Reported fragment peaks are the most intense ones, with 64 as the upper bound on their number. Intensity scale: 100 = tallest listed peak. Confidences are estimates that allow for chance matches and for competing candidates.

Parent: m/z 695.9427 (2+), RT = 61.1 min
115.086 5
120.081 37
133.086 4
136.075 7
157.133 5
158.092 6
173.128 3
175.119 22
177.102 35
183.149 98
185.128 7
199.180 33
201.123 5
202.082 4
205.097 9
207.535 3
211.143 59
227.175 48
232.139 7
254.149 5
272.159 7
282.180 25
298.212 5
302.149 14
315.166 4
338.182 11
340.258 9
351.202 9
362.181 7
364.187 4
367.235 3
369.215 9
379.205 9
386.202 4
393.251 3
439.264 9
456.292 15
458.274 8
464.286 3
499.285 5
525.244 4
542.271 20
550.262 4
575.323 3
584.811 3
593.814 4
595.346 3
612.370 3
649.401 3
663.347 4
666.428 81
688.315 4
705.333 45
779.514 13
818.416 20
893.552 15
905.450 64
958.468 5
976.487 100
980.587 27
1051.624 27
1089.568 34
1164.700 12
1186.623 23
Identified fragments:
mz,ion
158.092,y1-NH3
175.119,y1
199.180,a2
227.175,b2
254.149,internal LAS-H2O
272.159,internal LAS
282.180,internal LPA
298.212,internal LLA
315.166,internal SNL
340.258,b3
386.202,internal LASN
439.264,y4-NH3
456.292,y4
595.346,b6-NH3
612.370,b6
649.401,y6-NH3
666.428,y6
779.514,y7
893.552,y8
980.587,y9
1051.624,y10
1164.700,y11
Ranking:
- LLLASNLPLPALR (confidence 0.99)
Modified residues: none; Monoisotopic mass: 1389.8708 Da; Precursor mass error: +0.1 ppm; Backbone bonds with an ion: 8 of 12; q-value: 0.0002; Order not fixed by the main ion series: P8-L9, P10-L12

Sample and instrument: Protein cleavage by trypsin. Acquired on Q Exactive with HCD.